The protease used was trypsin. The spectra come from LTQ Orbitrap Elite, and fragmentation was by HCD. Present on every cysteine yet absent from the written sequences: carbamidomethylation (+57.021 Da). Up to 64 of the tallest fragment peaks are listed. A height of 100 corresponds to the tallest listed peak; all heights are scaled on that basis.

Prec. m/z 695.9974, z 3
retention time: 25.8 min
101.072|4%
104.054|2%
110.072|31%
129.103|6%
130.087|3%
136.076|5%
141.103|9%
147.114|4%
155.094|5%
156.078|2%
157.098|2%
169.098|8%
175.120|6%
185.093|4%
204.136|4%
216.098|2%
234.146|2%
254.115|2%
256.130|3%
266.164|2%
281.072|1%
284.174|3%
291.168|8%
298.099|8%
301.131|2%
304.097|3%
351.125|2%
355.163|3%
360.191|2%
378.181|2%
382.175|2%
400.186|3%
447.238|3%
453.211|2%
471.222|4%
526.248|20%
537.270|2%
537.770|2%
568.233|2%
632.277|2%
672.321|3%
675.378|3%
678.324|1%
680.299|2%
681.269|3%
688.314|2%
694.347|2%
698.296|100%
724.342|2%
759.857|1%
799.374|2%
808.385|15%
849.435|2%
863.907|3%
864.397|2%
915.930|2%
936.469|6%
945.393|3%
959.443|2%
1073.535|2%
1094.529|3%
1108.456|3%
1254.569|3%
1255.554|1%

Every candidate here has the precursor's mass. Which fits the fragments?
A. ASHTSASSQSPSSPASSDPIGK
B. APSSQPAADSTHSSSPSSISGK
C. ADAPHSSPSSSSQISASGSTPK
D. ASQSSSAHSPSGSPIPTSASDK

B, sequence APSSQPAADSTHSSSPSSISGK.

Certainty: very strong
Ion assignments:
- 101.072: imm Q
- 110.072: imm H
- 129.103: y_1-H2O
- 130.087: y_1-NH3
- 141.103: a_2
- 147.114: y_1
- 169.098: b_2
- 204.136: y_2
- 256.130: b_3
- 291.168: y_3
- 355.163: int(PAAD)
- 400.186: int(PSSQ)
- 453.211: b_5-H2O
- 471.222: b_5
- 537.270: y_11 2+
- 537.770: y_11 2+ isotope
- 672.321: y_21 3+
- 724.342: y_15 2+
- 759.857: y_16 2+
- 799.374: y_17-H2O 2+
- 808.385: y_17 2+
- 849.435: y_9
- 863.907: y_18-NH3 2+
- 915.930: y_19 2+
- 936.469: y_10
- 959.443: y_20 2+
- 1073.535: y_11